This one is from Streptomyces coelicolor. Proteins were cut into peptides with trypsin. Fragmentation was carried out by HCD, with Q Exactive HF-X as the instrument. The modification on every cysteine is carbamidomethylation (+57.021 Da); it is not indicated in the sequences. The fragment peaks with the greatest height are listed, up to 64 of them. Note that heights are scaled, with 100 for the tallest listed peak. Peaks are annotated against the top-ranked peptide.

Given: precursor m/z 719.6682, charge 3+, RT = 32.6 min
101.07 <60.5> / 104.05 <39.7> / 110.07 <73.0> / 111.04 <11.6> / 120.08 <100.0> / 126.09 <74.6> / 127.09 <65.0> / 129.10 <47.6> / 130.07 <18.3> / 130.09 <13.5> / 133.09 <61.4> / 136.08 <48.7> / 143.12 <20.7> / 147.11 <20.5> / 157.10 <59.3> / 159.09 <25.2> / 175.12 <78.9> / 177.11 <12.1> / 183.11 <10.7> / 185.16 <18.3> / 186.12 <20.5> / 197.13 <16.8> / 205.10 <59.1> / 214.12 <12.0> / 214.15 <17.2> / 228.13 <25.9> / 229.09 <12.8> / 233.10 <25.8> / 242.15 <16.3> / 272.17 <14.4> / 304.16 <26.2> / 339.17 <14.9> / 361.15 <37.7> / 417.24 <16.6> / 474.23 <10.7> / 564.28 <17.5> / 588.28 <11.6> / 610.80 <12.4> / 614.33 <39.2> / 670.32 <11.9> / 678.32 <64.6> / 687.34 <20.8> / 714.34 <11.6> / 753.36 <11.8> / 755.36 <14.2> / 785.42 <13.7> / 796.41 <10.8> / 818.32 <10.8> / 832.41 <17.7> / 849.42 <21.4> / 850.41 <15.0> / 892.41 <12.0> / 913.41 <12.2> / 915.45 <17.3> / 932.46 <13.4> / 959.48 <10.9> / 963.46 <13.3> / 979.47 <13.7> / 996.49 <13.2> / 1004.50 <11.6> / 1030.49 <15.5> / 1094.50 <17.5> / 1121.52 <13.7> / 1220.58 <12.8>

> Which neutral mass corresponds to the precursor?
Neutral mass = 3 × (m/z − 1.00728) = 2155.983 Da.

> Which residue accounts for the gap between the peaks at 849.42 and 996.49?
Here the gap is 147.07, a match for phenylalanine (F) with its residue mass of 147.07.

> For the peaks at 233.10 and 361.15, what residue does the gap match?
The two peaks differ by 128.05; this matches glutamine (Q), residue mass 128.06.

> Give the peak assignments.
175.12 (y(1) +R); 304.16 (y(2) +E); 417.24 (y(3) +L); 564.28 (y(4) +M[Oxidation]); 678.32 (y(5) +N); 849.42 (y(6) +K[Carbamyl]); 996.49 (y(7) +F); 233.10 (b(2) +TM); 361.15 (b(3) +Q); 474.23 (b(4) +L); 588.28 (b(5) +N); 614.33 (y(5)-CH4SO); 979.47 (y(7)-NH3); 1094.50 (y(8)-NH3); 670.32 (b(6)-NH3); 205.10 (a(2)); 214.12 (int(VGG)); 229.09 (int(GGN)); 101.07 (immonium Q); 104.05 (immonium M); 120.08 (immonium F)

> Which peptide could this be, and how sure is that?
TMQLNVGGNMDFK[Carbamyl]NM[Oxidation]LER
How sure: probable

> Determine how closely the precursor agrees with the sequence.
Using the theoretical m/z of 719.6677, one obtains an error of +0.7 ppm.

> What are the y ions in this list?
y1, y2, y3, y4, y5, y6 and y7.

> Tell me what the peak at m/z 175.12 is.
The signal at m/z 175.12 corresponds to y(1), namely the last residue (R), charge 1+.